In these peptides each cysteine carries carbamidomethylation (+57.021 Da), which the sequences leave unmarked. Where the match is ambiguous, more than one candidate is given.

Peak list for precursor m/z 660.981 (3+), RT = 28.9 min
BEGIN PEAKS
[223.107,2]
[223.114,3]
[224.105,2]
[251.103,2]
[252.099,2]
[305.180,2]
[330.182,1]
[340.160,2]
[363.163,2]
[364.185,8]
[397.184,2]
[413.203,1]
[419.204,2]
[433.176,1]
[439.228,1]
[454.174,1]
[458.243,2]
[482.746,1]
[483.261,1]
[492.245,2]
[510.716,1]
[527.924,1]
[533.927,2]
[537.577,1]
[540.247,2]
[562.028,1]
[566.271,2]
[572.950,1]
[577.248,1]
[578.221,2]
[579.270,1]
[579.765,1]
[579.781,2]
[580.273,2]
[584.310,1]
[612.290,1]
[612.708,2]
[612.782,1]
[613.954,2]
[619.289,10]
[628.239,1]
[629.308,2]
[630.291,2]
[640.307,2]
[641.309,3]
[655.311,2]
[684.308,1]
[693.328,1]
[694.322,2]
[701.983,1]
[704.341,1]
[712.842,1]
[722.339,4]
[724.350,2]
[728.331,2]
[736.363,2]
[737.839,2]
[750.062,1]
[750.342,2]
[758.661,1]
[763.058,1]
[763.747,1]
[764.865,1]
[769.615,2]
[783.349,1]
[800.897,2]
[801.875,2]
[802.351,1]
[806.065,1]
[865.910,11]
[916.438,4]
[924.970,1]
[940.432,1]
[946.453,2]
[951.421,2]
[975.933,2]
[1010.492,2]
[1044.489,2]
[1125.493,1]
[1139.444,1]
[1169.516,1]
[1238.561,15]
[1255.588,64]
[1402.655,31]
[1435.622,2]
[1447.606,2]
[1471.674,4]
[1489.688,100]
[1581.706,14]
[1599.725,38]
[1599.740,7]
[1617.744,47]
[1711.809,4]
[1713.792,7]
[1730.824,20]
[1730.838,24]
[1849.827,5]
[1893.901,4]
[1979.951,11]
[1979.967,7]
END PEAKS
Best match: SYIQSFPNQGHTMNASAK
Reliability: 99%
Modified residues: none | Theoretical neutral mass: 1979.9160 Da | Explained intensity: 64% | Cleavages seen: 11 of 17 | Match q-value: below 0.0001 | Protein match: Alpha/beta hydrolase (D1632_03905, A0A3M7LG72) | Organism: Chryseobacterium nematophagum | Order taken from the database: G10-H11, T12-A15, S16-K18
Fragment annotation: y14 (1489.688); y12 (1255.588); y15 (1617.744); y13 (1402.655); y16 (1730.824); y12-NH3 (1238.561); y16++ (865.910); y12-H2O++ (619.289); b3 (364.185); y16-NH3 (1713.792); y15-H2O (1599.740); y14-H2O (1471.674); y7 (722.339); y9 (916.438); y17 (1893.901); a2 (223.107); b13-NH3++ (737.839); b2 (251.103); y3 (305.180); y10 (1044.489); b4 (492.245); prec-NH3+++ (655.311); int QSF (363.163); int PNQG (397.184); b11++ (630.291); int PNQ (340.160); y11++ (579.765); y13-NH3++ (693.328); b5 (579.270); y7-H2O (704.341)

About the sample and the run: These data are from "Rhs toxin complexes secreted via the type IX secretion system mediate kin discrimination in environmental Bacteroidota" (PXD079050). The biological source of the sample is Chryseobacterium nematophagum. Experimental condition: material: culture supernatant (secreted proteins); genotype: wild type; time: overnight culture; extract: TCA precipitation. Protease used: trypsin. Instrument = timsTOF HT.